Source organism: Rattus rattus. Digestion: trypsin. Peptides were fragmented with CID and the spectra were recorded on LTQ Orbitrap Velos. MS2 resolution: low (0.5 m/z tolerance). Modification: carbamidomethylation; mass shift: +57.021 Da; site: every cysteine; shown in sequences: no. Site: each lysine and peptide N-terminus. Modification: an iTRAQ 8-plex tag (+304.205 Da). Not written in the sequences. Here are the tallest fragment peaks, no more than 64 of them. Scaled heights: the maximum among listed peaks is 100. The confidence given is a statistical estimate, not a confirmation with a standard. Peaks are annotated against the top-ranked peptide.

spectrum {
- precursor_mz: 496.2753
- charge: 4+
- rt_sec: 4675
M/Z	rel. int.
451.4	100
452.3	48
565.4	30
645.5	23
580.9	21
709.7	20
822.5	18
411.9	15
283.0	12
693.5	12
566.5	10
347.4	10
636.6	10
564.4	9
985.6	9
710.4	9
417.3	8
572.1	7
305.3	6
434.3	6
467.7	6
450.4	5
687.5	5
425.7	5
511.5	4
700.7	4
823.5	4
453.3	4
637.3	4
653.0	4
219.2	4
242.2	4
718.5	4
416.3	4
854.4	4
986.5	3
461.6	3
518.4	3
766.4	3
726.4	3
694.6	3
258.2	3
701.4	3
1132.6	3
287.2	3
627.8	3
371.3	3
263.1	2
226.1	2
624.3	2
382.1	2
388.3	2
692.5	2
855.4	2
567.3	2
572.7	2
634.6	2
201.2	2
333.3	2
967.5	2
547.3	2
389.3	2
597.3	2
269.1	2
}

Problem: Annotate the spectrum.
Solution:
y1	451.4
b2	565.4
y8^2	645.5
y7^2	580.9
y9^2 or b9^2	709.7
b4	822.5
b4^2	411.9
y2^2	283.0
b3	693.5
b2 13C	566.5
b3^2	347.4
y8-H2O^2	636.6
y2	564.4
b5	985.6
y1-NH3	434.3
b4 13C	823.5
b8^2	653.0
y4-NH3	718.5
b5 13C	986.5
b3 13C	694.6
b6	1132.6

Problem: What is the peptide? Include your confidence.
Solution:
  FLQEYFDGNLK - 99%